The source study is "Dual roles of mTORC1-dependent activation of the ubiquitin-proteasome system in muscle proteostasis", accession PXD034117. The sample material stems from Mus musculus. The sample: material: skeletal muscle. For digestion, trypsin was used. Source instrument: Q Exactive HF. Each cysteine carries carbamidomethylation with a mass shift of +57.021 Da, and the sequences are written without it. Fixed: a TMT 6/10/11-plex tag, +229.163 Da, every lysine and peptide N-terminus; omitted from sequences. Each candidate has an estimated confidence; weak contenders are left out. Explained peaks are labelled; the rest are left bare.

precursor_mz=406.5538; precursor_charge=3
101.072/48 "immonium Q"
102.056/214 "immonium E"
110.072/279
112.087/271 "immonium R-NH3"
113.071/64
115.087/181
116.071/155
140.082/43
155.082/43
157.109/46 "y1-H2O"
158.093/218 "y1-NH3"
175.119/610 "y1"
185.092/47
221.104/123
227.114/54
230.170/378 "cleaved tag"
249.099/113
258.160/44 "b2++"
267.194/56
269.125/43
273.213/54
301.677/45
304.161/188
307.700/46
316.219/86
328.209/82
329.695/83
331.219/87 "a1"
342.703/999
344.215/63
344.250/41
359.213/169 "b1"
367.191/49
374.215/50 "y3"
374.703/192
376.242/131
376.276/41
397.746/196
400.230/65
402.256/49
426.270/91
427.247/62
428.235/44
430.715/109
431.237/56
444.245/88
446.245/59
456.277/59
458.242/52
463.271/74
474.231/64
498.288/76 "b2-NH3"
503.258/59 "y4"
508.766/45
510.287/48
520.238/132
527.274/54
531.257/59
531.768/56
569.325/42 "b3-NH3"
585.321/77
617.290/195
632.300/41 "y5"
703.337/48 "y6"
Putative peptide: ERAEEQAR
P(correct): 99%
PTMs: only the fixed ones
Chemical formula: C46[13C]4H85N16[15N]O18
Calculated monoisotopic mass: 1216.6363 Da
Share of listed intensity explained: 32%
Taxon: Mus musculus
Order not shown by the fragments: Q6-A7